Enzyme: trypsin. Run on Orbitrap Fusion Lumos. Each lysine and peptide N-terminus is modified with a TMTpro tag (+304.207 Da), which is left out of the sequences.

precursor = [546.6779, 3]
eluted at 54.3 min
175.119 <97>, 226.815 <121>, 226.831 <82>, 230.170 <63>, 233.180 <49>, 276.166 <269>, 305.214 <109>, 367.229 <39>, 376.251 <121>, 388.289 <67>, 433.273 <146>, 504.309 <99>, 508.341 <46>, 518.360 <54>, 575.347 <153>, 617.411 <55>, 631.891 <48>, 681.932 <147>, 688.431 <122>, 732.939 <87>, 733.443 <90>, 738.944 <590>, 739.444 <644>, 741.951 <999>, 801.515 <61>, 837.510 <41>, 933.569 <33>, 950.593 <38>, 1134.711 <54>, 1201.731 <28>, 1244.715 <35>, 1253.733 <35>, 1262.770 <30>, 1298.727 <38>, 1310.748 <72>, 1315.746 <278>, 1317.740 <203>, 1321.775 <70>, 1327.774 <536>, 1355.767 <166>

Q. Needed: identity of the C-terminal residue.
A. It is arginine (R).

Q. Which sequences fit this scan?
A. AQALLKETR (confidence 99%)

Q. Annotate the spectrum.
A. 175.119 y1+; 276.166 y2+; 305.214 intact tag; 376.251 b1+; 504.309 b2+; 575.347 b3+; 617.411 b6++; 631.891 y8++; 681.932 b7++; 688.431 b4+; 801.515 b5+; 837.510 y4+; 933.569 y5-NH3+; 950.593 y5+; 1134.711 y7+; 1262.770 y8+

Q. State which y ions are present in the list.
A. y1, y2, y4, y5, y7 and y8.